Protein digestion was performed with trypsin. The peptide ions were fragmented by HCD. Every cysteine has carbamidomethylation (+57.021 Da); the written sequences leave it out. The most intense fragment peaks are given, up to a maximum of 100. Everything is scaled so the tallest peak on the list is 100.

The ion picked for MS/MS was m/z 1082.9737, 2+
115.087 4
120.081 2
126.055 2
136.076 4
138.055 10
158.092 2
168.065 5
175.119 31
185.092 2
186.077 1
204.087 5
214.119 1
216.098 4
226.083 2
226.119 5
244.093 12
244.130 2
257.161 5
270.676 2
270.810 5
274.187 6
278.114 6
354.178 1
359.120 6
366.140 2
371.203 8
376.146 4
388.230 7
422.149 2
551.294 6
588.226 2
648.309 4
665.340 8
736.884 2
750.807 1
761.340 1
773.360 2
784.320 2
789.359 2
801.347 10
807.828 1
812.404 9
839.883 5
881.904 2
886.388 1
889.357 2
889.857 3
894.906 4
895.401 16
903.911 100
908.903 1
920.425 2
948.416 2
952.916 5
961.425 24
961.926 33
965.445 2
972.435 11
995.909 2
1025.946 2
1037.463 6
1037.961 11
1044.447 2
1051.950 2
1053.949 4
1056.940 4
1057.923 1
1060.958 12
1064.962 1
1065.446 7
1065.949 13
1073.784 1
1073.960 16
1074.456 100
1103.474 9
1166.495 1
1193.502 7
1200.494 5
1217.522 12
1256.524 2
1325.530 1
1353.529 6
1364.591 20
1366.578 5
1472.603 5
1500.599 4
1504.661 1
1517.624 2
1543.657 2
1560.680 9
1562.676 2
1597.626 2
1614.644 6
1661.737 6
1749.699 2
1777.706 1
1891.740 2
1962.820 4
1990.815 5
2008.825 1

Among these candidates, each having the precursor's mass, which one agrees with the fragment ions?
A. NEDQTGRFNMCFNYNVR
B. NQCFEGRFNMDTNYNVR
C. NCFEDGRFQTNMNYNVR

A = NEDQTGRFNMCFNYNVR.

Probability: 99%
Fragment ions: 120.081 immonium F; 136.076 immonium Y; 158.092 y1-NH3; 175.119 y1; 214.119 internal NV; 216.098 a2; 226.083 b2-H2O; 244.093 b2; 257.161 y2-NH3; 274.187 y2; 278.114 internal NY; 359.120 b3; 371.203 y3-NH3; 388.230 y3; 422.149 internal CFN; 551.294 y4; 588.226 b5; 648.309 y5-NH3; 665.340 y5; 750.807 b12^2+; 784.320 b7-NH3; 789.359 y12^2+; 801.347 b7; 807.828 b13^2+; 812.404 y6; 839.883 y13^2+; 889.357 b14^2+; 889.857 b14^2+ iso1; 894.906 y14-H2O^2+; 895.401 y14-NH3^2+; 903.911 y14^2+; 920.425 a8; 948.416 b8; 952.916 y15-NH3^2+; 961.425 y15^2+; 961.926 y15^2+ iso1; 972.435 y7; 995.909 b16^2+; 1025.946 y16^2+; 1044.447 b9-H2O; 1073.960 p-H2O^2+; 1074.456 p-NH3^2+; 1103.474 y8; 1193.502 b10; 1200.494 y9-NH3; 1217.522 y9; 1325.530 a11; 1353.529 b11; 1364.591 y10; 1472.603 a12; 1500.599 b12; 1560.680 y12-NH3; 1597.626 b13-NH3; 1614.644 b13; 1661.737 y13-NH3; 1777.706 b14; 1891.740 b15; 1962.820 a16; 1990.815 b16